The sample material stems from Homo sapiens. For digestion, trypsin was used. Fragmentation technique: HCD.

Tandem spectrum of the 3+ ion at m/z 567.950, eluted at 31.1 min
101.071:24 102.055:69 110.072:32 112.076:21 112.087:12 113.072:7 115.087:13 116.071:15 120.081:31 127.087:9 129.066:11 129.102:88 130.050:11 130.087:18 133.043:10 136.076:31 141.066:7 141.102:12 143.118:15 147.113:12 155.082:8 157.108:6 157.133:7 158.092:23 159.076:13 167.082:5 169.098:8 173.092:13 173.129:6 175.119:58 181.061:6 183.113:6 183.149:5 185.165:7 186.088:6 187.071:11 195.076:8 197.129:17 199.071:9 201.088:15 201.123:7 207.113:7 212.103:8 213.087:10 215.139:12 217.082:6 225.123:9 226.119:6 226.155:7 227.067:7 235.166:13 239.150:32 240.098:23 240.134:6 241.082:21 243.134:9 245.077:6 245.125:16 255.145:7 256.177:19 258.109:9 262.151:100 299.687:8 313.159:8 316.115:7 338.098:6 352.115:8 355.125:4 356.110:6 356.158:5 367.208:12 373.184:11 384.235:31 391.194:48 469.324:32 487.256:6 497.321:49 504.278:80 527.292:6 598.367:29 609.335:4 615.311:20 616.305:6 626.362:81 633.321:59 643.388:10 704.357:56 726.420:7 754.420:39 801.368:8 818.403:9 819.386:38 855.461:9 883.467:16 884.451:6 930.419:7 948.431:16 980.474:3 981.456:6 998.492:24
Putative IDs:
1) VRQLEQEN[Deamidated]AELESR (very strong, 99%)
Mods: deamidation on N8; Backbone bonds with an ion: 12 of 13; Protein's organism: Homo sapiens
Fragment annotation:
imm. Q	101.071
imm. E	102.055
imm. R-NH3	112.087
b2-NH3++	120.081
y1-H2O+	157.108
y1-NH3+	158.092
int(N[Deamidated]A-CO)	159.076
int(AE-CO)	173.092
y1+	175.119
int(N[Deamidated]A)	187.071
int(ES-H2O)	199.071
int(AE)	201.088
int(LE-CO)	215.139
int(ES)	217.082
int(LE-H2O)	225.123
int(EN[Deamidated]-H2O)	227.067
b2-NH3+	239.150
int(EQ-H2O)	240.098
int(LE)	243.134
int(EN[Deamidated])	245.077
y2-NH3+	245.125
b2+	256.177
int(EQ)	258.109
y2+	262.151
int(EN[Deamidated]A)	316.115
b3-NH3+	367.208
y3-H2O+	373.184
b3+	384.235
y3+	391.194
a4+	469.324
y4-NH3+	487.256
b4+	497.321
y4+	504.278
int(RQLE)	527.292
a5+	598.367
b5-NH3+	609.335
y5-H2O+	615.311
b5+	626.362
y5+	633.321
y6+	704.357
b6+	754.420
y7-H2O+	801.368
y7+	819.386
b7+	883.467
y8-H2O+	930.419
y8+	948.431
b8-H2O+	980.474
b8-NH3+	981.456
b8+	998.492